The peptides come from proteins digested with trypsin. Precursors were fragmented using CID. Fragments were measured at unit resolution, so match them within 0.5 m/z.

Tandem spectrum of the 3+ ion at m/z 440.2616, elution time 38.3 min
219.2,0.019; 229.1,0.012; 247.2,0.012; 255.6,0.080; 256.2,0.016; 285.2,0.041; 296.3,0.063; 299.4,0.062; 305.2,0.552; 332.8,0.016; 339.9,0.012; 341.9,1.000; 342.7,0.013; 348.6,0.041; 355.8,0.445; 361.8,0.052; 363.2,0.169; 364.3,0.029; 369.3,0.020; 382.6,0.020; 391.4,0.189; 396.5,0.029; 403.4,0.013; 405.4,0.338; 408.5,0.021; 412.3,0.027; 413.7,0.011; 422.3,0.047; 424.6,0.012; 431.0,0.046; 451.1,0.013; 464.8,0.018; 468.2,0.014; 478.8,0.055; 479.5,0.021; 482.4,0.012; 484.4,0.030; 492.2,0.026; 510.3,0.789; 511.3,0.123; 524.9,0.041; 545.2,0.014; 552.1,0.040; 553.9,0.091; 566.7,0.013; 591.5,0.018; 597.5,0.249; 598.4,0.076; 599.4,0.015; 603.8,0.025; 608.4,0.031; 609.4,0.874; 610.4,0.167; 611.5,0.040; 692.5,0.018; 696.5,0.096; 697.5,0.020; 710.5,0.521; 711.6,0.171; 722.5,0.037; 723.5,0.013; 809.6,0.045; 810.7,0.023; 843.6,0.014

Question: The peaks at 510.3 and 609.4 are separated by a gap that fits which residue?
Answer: Between the peaks lies a gap of 99.1, matching valine (V), for which the residue mass is 99.1.

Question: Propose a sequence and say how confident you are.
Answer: LVRDLIVFTDK, probability 99%

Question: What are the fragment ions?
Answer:
- b5++, 299.4
- y5++, 305.2
- b6++, 355.8
- y6++, 361.8
- y3+, 363.2
- y3+ isotope, 364.3
- b7++, 405.4
- b8++, 478.8
- b4+, 484.4
- y4-H2O+, 492.2
- y4+, 510.3
- y4+ isotope, 511.3
- y9++, 553.9
- b5+, 597.5
- b5+ isotope, 598.4
- y5+, 609.4
- y5+ isotope, 610.4
- b6+, 710.5
- b6+ isotope, 711.6
- y6+, 722.5
- y6+ isotope, 723.5
- b7+, 809.6
- b7+ isotope, 810.7

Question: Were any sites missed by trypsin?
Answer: After R3; 1 in total.

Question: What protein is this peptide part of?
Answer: Uncharacterized protein YjqA (yjqA, O34593), residues 39 to 49.

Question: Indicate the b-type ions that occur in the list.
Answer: b4, b5, b6, b7 and b8.